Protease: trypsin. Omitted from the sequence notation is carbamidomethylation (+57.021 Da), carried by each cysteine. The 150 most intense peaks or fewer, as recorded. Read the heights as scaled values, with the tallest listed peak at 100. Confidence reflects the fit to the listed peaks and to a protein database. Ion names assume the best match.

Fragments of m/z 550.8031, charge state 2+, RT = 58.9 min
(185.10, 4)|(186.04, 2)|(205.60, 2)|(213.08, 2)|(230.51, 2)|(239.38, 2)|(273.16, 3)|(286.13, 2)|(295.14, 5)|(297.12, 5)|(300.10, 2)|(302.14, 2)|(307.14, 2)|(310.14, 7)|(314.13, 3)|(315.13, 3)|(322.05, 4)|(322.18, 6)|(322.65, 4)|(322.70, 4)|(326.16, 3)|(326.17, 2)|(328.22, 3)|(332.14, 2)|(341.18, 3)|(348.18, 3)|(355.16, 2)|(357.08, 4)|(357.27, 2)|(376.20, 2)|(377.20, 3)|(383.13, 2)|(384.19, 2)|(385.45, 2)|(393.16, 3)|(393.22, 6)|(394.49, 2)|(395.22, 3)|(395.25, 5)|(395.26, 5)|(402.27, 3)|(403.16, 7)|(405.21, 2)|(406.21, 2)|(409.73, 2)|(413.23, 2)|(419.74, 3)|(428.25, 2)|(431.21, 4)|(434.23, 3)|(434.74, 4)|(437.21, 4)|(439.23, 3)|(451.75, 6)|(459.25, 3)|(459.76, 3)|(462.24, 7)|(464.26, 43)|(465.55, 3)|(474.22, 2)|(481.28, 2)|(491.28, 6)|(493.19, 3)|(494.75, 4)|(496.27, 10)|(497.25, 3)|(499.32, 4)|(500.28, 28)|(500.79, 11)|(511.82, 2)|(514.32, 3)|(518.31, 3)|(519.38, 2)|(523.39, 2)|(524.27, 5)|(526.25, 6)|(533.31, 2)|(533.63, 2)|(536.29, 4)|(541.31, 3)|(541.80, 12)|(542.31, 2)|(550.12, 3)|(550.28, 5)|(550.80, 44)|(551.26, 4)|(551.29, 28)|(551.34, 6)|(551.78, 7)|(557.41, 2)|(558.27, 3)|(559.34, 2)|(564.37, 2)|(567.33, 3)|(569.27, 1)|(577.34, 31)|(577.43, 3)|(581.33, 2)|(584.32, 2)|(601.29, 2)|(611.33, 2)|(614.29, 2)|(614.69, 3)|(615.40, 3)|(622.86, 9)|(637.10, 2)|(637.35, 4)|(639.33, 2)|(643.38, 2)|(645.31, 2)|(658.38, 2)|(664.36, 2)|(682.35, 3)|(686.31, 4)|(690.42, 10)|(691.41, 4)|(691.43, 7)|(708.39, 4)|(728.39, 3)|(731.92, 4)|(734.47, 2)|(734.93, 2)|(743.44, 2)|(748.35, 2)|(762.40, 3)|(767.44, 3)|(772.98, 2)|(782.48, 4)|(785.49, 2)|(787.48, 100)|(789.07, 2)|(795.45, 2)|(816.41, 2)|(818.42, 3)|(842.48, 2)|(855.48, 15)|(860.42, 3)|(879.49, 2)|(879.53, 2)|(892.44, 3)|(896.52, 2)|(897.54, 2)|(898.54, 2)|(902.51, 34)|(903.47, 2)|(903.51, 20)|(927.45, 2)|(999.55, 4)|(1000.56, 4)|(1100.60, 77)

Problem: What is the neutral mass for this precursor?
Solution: 1099.592 Da [(m/z − 1.00728) × 2].

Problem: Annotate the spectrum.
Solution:
m/z 322.18: y2 +FR
m/z 393.22: y3 +A
m/z 464.26: y4 +A
m/z 577.34: y5 +L
m/z 690.42: y6 +L
m/z 787.48: y7 +P
m/z 902.51: y8 +D
m/z 451.75: y8(2+)
m/z 999.55: y9 +P
m/z 500.28: y9(2+)
m/z 314.13: b3 +TPD
m/z 524.27: b5 +PL
m/z 637.35: b6 +L
m/z 708.39: b7 +A
m/z 376.20: y3-NH3
m/z 491.28: y9-H2O(2+)
m/z 541.80: precursor-H2O(2+)
m/z 550.80: precursor(2+)
m/z 1100.60: precursor
m/z 310.14: internal PDP
m/z 542.31: precursor-H2O(2+) 13C
m/z 903.51: y8 13C
m/z 1000.56: y9 13C

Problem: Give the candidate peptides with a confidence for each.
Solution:
- TPDPLLAAFR (99%)

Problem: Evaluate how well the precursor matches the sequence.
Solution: The theoretical m/z is 550.8086, which gives an error of -9.9 ppm.

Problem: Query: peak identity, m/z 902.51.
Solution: Peak at m/z 902.51, assigned y8: the last 8 residues (DPLLAAFR), charge 1+.

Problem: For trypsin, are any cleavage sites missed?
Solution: None were missed.

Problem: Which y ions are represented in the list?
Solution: y2, y3, y4, y5, y6, y7, y8 and y9.